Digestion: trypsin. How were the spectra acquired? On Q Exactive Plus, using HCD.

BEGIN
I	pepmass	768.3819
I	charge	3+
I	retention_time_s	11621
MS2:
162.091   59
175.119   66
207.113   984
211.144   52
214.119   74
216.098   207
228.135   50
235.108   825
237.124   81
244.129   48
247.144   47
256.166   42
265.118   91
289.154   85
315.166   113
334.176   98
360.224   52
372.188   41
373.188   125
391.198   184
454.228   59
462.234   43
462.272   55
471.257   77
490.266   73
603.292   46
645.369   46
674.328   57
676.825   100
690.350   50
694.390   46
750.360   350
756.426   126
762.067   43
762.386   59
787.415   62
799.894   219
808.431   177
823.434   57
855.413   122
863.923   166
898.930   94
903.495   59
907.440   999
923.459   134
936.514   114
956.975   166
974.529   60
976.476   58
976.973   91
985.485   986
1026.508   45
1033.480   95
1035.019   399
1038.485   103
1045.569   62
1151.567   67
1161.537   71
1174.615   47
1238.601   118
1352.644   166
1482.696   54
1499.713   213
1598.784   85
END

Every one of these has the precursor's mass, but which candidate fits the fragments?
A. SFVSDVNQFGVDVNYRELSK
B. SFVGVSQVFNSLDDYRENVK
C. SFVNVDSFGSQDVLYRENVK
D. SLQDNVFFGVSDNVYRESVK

The answer is SFVGVSQVFNSLDDYRENVK, option B. Count of matched b and y ions: 4 for A, 23 for B, 7 for C and 0 for D.

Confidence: 0.99
Fragment matches:
907.44 → y_15++
985.49 → y_17++
207.11 → a_2+
235.11 → b_2+
1035.02 → y_18++
750.36 → y_12++
799.89 → y_13++
1499.71 → y_12+
216.10 → int(SQ)
391.20 → b_4+
808.43 → y_6+
1352.64 → y_11+
956.98 → y_16++
863.92 → y_14++
923.46 → y_7+
373.19 → b_4-H2O+
855.41 → y_14-NH3++
1238.60 → y_10+
315.17 → int(VSQ)
1038.49 → y_8+
676.83 → y_11++
334.18 → b_3+
898.93 → b_16-H2O++
976.97 → y_17-NH3++
1598.78 → y_13+
471.26 → y_4-H2O+
214.12 → int(NV)
490.27 → b_5+
1151.57 → y_9+
976.48 → y_17-H2O++
462.27 → a_5+
1482.70 → y_12-NH3+
360.22 → y_3+
690.35 → y_18+++
228.14 → int(QV)
244.13 → int(GVS)
247.14 → int(FV)
645.37 → y_5+
1026.51 → y_18-NH3++
462.23 → y_7++
256.17 → int(VGV)
372.19 → int(GVSQ)